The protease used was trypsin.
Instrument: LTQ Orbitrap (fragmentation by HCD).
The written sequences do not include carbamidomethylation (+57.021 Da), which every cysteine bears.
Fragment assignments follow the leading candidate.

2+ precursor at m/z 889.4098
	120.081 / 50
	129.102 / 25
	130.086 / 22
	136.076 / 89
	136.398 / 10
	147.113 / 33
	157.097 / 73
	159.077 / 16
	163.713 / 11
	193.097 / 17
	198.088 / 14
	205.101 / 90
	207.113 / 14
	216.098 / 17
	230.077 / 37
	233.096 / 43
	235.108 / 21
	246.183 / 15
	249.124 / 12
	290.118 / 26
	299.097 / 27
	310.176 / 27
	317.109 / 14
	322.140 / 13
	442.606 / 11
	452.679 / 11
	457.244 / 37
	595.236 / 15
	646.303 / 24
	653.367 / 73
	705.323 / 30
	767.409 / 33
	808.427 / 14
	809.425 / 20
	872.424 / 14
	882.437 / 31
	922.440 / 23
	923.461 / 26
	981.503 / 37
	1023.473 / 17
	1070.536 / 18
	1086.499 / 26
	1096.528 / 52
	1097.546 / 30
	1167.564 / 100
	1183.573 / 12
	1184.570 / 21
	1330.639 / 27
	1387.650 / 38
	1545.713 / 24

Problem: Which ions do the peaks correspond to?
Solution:
  120.081 F immonium
  129.102 y1-H2O
  130.086 y1-NH3
  136.076 Y immonium
  147.113 y1
  159.077 int(GT)
  198.088 int(GTG-H2O)
  205.101 a2
  207.113 int(YA-CO)
  216.098 int(GTG)
  230.077 int(DN)
  233.096 b2
  235.108 int(YA)
  290.118 b3
  310.176 y2
  322.140 int(TGY)
  457.244 y3
  653.367 y5
  767.409 y6
  882.437 y7
  981.503 y8
  1096.528 y9
  1167.564 y10
  1330.639 y11
  1387.650 y12
  1545.713 y14

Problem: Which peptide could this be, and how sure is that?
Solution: TMGTGYADVDNPVFYK
Confidence in the match: 99%

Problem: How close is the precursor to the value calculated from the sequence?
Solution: Expected m/z 889.4087; deviation +1.2 ppm.

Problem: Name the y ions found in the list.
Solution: y1, y2, y3, y5, y6, y7, y8, y9, y10, y11, y12 and y14.

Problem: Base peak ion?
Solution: The ion y10 gives the peak at m/z 1167.564; it corresponds to the last 10 residues (ADVDNPVFYK), charge 1+.

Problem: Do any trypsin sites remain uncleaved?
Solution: Count: 0.